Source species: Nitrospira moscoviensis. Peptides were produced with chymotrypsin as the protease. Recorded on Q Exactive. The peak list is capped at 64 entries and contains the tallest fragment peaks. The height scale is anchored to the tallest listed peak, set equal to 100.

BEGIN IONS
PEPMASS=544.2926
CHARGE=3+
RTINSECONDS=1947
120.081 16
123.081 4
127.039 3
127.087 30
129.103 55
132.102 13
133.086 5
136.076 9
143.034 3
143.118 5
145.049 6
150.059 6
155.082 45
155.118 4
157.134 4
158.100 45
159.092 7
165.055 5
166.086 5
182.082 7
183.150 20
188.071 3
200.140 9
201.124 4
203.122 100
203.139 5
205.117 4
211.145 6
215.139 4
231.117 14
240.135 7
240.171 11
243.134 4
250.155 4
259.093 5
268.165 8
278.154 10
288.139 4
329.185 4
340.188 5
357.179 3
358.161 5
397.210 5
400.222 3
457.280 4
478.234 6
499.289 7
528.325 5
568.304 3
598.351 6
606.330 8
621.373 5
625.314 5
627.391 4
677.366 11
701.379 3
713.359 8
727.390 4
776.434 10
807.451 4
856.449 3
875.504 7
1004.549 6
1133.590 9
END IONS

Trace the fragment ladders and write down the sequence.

The neutral mass is 1629.856 Da for the 3+ precursor at m/z 544.2926.

y ions in order from the C-terminus, measured from water plus a proton (19.018):
y1 150.059: +131.041 = M
y2 278.154: +128.095 = K
y4 478.234: +200.080 = a gap that could be A + E, or C + P
y5 606.330: +128.096 = K
y6 677.366: +71.036 = A
y7 776.434: +99.068 = V
y8 875.504: +99.070 = V
y9 1004.549: +129.045 = E
y10 1133.590: +129.041 = E
From the end of the y ladder to the whole peptide (MH+): 497.27 = unidentified residues

b ladder, read from the N-terminal end, beginning with a proton (1.007):
b2 231.117: +230.110 = a gap that could be E + T, or M + V
b3 288.139: +57.022 = G

b 288.139 plus y 1133.590 differs from the neutral mass plus two protons by 210.14 = a gap that could be L/I + P

From these steps alone: [230.110]G[210.14]EEVVAK[200.080]KM.

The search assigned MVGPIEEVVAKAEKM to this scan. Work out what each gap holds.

230.110 Da is MV, whose residues add up to 230.109.
210.14 Da is PI, whose residues add up to 210.137.
200.080 Da is AE, whose residues add up to 200.080.
The peptide's calculated mass is 1629.847 Da.

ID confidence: 0.99
Fragment matches: y1 (150.059); a2 (203.122); b2 (231.117); internal GPI (268.165); y2 (278.154); b3 (288.139); internal KAE (329.185); internal PIE (340.188); internal EEV (358.161); internal GPIE (397.210); internal AKAE (400.222); internal KAEK (457.280); y4 (478.234); y5 (606.330); y6 (677.366); y7 (776.434); y8 (875.504); y9 (1004.549); y10 (1133.590)